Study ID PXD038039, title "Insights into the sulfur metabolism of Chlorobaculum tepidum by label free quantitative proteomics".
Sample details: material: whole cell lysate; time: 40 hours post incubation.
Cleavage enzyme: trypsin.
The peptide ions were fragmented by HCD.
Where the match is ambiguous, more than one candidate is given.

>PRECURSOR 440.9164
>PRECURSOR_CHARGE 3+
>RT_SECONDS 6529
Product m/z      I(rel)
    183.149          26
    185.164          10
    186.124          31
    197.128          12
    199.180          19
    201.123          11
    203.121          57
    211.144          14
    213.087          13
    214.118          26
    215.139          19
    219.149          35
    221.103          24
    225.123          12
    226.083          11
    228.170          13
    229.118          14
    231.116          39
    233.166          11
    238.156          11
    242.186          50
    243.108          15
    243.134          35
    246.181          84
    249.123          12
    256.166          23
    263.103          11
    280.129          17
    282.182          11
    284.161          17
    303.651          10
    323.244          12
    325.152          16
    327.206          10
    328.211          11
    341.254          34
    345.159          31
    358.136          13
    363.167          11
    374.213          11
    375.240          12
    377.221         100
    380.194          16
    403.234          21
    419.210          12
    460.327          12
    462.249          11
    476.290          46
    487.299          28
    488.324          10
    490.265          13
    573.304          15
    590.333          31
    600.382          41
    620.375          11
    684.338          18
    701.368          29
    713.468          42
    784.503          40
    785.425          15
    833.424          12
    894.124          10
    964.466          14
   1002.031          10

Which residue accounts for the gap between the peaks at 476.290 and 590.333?
The residue mass of asparagine (N) is 114.043, which matches the gap of 114.043.

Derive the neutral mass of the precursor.
Taking the proton mass 1.00728 off the m/z and then multiplying by 3 gives 1319.727 Da.

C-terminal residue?
K (lysine).

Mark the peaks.
m/z 246.181: y2 +VK
m/z 377.221: y3 +M
m/z 476.290: y4 +V
m/z 590.333: y5 +N
m/z 833.424: y7 +DQ
m/z 242.186: b2 +LK
m/z 341.254: b3 +V
m/z 488.324: b4 +F
m/z 228.170: y2-H2O
m/z 573.304: y5-NH3
m/z 701.368: y6-NH3
m/z 323.244: b3-H2O
m/z 460.327: a4
m/z 345.159: int. NVM
m/z 358.136: int. DQN
m/z 375.240: int. KVF
m/z 490.265: int. KVFD

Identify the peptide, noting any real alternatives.
LKVFDQNVMVK - 99%

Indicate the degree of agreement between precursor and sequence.
A theoretical m/z of 440.9163 puts the error at +0.2 ppm.

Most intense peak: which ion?
The peak at m/z 377.221 is the ion y3, which here means the last 3 residues (MVK), charge 1+.

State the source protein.
Rubredoxin:oxygen oxidoreductase, putative (CT2285, Q8KA83), residues 365 to 375.